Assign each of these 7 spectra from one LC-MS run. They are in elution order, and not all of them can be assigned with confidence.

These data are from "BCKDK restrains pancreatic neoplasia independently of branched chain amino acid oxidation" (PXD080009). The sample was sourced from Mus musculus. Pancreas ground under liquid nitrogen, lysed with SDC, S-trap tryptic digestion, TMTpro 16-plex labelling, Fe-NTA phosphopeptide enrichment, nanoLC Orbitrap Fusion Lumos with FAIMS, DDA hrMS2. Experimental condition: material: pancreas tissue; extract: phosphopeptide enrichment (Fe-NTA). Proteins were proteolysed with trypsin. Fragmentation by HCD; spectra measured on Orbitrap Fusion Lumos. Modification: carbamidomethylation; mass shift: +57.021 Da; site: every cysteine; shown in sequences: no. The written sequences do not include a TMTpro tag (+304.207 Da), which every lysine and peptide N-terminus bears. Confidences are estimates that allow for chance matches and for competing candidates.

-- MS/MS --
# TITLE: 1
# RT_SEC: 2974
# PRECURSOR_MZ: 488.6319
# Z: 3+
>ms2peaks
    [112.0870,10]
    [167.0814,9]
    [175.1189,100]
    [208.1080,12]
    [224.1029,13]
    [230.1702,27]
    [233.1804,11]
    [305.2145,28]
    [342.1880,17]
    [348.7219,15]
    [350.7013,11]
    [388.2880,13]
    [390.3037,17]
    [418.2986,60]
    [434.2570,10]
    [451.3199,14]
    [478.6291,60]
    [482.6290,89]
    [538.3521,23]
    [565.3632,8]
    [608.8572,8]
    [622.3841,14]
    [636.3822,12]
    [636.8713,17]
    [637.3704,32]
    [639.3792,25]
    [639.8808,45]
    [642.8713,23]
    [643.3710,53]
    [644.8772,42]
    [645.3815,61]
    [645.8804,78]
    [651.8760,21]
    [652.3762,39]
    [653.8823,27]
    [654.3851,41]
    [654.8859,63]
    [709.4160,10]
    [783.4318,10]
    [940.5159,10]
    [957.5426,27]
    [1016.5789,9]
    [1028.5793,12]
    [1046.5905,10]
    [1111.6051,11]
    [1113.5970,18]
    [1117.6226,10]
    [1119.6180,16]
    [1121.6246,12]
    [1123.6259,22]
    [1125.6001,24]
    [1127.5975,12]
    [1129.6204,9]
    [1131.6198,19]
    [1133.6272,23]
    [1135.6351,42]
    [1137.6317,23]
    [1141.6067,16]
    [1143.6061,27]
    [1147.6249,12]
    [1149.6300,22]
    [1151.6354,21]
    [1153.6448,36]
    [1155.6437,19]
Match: not identified

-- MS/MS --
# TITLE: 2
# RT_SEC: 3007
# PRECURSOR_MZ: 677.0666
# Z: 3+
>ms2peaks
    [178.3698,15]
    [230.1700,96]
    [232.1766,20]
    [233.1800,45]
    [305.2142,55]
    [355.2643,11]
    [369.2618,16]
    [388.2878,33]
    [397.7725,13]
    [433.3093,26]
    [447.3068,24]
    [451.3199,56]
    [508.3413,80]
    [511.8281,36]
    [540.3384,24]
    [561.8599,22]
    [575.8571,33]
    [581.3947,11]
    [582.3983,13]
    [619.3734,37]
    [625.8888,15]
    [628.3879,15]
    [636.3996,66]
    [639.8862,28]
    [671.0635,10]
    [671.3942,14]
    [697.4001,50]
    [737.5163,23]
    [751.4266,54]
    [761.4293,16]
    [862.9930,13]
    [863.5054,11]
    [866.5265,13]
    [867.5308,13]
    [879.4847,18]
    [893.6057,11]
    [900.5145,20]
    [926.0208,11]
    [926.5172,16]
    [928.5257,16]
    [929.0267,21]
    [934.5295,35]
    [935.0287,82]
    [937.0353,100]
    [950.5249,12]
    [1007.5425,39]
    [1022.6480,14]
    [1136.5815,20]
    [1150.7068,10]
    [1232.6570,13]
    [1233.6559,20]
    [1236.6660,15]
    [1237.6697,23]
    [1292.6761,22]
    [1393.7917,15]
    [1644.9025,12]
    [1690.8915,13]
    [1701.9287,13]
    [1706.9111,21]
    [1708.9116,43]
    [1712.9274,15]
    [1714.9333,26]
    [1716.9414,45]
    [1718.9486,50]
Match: KGVEGAQN[Deamidated]QGK (confidence 0.99)
Ions assigned: 305.21: tag ion | 369.26: b1^2 | 397.77: b2^2 | 433.31: y1-18 | 447.31: b3^2 | 451.32: y1 | 508.34: y2 | 511.83: b4^2 | 540.34: b5^2 | 575.86: b6^2 | 619.37: y3-17 | 636.40: y3 | 639.89: b7^2 | 671.06: prec-18^3 | 671.39: prec-17^3 | 697.40: b8^2 | 737.52: b1 | 751.43: y4 | 761.43: b9^2 | 879.48: y5 | 893.61: b3 | 950.52: y6 | 1007.54: y7 | 1022.65: b4 | 1136.58: y8 | 1150.71: b6 | 1292.68: y10 | 1393.79: b8

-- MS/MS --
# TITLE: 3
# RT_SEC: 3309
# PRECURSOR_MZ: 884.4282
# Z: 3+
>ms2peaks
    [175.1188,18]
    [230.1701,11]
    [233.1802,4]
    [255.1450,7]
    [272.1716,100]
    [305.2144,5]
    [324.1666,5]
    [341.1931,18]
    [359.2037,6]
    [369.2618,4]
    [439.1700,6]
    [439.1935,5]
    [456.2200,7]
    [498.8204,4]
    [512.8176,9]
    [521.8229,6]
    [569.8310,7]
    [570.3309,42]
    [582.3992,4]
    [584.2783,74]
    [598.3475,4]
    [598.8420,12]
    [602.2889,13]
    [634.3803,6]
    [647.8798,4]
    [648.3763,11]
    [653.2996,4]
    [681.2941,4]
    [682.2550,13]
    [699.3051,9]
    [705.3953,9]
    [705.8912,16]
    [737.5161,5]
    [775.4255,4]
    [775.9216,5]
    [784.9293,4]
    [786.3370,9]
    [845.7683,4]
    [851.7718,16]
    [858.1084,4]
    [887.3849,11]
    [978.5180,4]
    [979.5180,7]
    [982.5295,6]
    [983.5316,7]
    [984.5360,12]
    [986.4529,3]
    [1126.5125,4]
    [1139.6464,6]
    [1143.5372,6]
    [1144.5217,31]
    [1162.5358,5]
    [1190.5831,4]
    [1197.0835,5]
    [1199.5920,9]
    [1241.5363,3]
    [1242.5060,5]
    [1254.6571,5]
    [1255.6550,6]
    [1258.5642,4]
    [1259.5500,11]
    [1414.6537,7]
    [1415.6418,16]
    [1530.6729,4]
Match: none found

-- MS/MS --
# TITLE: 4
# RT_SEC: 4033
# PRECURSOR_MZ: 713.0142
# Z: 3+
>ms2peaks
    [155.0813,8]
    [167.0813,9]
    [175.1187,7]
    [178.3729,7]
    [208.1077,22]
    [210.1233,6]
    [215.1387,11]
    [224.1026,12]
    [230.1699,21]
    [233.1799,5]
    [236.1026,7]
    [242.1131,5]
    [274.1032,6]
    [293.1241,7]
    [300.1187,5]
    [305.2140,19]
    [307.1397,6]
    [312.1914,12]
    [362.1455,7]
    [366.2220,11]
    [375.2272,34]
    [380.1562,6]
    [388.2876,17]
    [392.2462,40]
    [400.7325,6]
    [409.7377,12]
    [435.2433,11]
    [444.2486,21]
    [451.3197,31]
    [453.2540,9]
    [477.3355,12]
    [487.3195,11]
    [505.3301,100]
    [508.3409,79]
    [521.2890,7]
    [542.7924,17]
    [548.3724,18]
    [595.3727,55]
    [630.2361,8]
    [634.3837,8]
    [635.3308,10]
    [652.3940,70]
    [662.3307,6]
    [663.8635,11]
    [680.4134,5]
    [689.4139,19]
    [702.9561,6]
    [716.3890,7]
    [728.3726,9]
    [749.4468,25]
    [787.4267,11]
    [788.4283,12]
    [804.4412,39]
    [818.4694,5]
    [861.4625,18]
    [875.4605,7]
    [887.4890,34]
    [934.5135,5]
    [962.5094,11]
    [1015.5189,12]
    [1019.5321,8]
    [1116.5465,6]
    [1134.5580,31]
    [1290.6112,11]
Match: SLPSDGTGDSS[Phospho]PGSGK (confidence 0.98)
Ions assigned: 155.08: internal PG | 224.10: internal PGS-18 | 242.11: internal PGS | 274.10: internal DGT | 300.12: internal PSD | 305.21: tag ion | 366.22: y5-18^2 | 375.23: y5^2 | 392.25: b1 | 409.74: y6-98^2 | 451.32: y1 | 453.25: y7-98^2 | 477.34: a2 | 487.32: b2-18 | 505.33: b2 | 508.34: y2 | 595.37: y3 | 634.38: y4-18 | 652.39: y4 | 689.41: b4 | 749.45: y5 | 804.44: b5 | 818.47: y6-98 | 861.46: b6 | 934.51: a7 | 962.51: b7 | 1019.53: b8 | 1116.55: b9-18 | 1134.56: b9 | 1290.61: b11-98

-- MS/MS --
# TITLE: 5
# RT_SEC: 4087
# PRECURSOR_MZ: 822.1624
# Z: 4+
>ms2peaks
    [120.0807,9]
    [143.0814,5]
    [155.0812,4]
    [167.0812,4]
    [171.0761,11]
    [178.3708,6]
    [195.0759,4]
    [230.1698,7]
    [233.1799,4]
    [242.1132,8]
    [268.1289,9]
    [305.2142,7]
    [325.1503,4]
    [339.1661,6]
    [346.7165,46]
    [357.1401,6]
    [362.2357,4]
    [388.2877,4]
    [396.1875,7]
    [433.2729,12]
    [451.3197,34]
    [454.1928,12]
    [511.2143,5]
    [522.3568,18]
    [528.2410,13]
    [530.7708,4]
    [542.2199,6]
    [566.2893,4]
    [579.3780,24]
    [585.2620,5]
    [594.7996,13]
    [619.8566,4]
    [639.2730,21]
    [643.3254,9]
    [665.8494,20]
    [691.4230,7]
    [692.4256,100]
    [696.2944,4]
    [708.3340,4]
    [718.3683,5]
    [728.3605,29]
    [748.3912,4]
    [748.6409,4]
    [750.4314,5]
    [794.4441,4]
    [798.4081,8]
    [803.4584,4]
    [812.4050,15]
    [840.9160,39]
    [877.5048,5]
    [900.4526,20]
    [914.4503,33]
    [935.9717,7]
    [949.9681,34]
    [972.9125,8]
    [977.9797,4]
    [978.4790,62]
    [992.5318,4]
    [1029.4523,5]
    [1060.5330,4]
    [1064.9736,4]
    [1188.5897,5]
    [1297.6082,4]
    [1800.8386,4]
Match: GAP[Oxidation]GDRGEAGPP[Oxidation]GPAGFAGPP[Oxidation]GADGQP[Oxidation]GAK (confidence 0.65)
Ions assigned: 120.08: immonium F | 143.08: internal P[Oxidation]G-28 | 155.08: internal GP | 171.08: internal P[Oxidation]G | 242.11: internal QP[Oxidation] | 268.13: internal GPP[Oxidation] | 305.21: tag ion | 325.15: internal GPP[Oxidation]G | 339.17: internal AGPP[Oxidation] | 346.72: y4^2 | 357.14: internal AP[Oxidation]GD | 362.24: b1 | 396.19: internal P[Oxidation]GPAG | 433.27: b2 | 451.32: y1 | 454.19: internal PP[Oxidation]GAD | 511.21: internal PP[Oxidation]GADG | 522.36: y2 | 530.77: b8^2 | 542.22: internal P[Oxidation]GADGQ | 566.29: b9^2 | 579.38: y3 | 594.80: b10^2 | 643.33: b11^2 | 665.85: y11^2 | 692.43: y4 | 718.37: b5 | 728.36: b13^2 | 803.46: y5-17 | 812.41: b15^2 | 840.92: b16^2 | 877.50: y6 | 914.45: b17^2 | 935.97: y18-17^2 | 949.97: b18^2 | 978.48: b19^2 | 992.53: y7 | 1060.53: b8 | 1188.59: b10 | 1297.61: b26^2

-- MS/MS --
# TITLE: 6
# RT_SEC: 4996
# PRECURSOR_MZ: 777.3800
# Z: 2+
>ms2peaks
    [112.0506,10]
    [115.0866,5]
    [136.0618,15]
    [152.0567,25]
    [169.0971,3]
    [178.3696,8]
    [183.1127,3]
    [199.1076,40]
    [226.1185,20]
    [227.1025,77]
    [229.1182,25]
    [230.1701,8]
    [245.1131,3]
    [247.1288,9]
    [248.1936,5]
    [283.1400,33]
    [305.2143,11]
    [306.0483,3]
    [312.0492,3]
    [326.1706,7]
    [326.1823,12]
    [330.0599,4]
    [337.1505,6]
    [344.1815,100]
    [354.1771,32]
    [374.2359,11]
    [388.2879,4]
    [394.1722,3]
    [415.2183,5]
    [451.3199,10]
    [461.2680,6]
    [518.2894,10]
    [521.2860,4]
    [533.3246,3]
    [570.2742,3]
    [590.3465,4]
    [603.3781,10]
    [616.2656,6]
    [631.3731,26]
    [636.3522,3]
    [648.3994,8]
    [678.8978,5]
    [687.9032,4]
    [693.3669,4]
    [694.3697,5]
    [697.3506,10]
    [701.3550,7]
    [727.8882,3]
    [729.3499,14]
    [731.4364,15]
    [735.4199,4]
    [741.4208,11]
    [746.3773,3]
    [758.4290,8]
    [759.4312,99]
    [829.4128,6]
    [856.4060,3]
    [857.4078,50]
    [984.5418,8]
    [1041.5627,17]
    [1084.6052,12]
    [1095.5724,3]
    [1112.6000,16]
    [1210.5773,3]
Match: S[Phospho]SGLQPQGAPEV (confidence 0.70); SS[Phospho]GLQPQGAPEV (confidence 0.30)
Ions assigned (best match): 169.10: internal AP | 199.11: internal PE-28 | 226.12: internal QP | 227.10: internal PE | 229.12: y2-18 | 247.13: y2 | 283.14: internal PQG | 305.21: tag ion | 326.17: y3-18 | 344.18: y3 | 354.18: internal QPQ | 415.22: y4 | 461.27: b2-98 | 518.29: b3-98 | 616.27: b3 | 631.37: b4-98 | 697.35: y7 | 701.36: a4 | 729.35: b4 | 759.43: b5-98 | 829.41: a5 | 857.41: b5 | 984.54: b7-98 | 1041.56: b8-98 | 1112.60: b9-98 | 1210.58: b9

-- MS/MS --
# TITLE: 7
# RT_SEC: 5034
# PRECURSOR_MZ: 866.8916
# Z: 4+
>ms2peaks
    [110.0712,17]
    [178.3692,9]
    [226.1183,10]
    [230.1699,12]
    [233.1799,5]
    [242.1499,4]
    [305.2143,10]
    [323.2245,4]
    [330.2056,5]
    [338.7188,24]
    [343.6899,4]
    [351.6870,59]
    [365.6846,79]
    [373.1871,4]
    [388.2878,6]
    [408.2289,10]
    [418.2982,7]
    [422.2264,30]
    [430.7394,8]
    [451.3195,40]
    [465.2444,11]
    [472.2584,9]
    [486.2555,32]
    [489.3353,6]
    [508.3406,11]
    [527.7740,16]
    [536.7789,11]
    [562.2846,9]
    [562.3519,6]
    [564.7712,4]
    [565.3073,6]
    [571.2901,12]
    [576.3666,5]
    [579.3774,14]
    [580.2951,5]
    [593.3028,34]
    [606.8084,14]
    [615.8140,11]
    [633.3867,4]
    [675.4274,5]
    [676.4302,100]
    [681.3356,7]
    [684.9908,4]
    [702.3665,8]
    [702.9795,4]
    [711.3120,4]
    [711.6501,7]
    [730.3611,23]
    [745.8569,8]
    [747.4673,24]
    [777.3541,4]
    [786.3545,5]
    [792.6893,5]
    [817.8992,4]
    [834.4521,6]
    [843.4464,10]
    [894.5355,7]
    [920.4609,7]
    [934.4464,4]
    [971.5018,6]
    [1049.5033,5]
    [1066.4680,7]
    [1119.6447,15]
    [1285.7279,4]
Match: CQHLQTSAMETS[Phospho]RS[Phospho]PS[Phospho]PQFAPQK (confidence 0.60); CQHLQTSAMET[Phospho]SRS[Phospho]PS[Phospho]PQFAPQK (confidence 0.25); CQHLQTSAMET[Phospho]S[Phospho]RSPS[Phospho]PQFAPQK (confidence 0.05)
Ions assigned (best match): 110.07: immonium H | 226.12: internal PQ | 242.15: internal LQ | 305.21: tag ion | 330.21: y3-17^2 | 338.72: y3^2 | 365.68: b3^2 | 373.19: internal PQF | 422.23: b4^2 | 451.32: y1 | 465.24: b1 | 486.26: b5^2 | 527.77: b6-18^2 | 536.78: b6^2 | 562.35: y2-17 | 565.31: a2 | 571.29: b7-18^2 | 579.38: y2 | 580.30: b7^2 | 593.30: b2 | 606.81: b8-18^2 | 615.81: b8^2 | 676.43: y3 | 681.34: b9^2 | 702.37: a3 | 730.36: b3 | 745.86: b10^2 | 747.47: y4 | 843.45: b4 | 894.54: y5 | 971.50: b5 | 1119.64: y7 | 1285.73: y9-98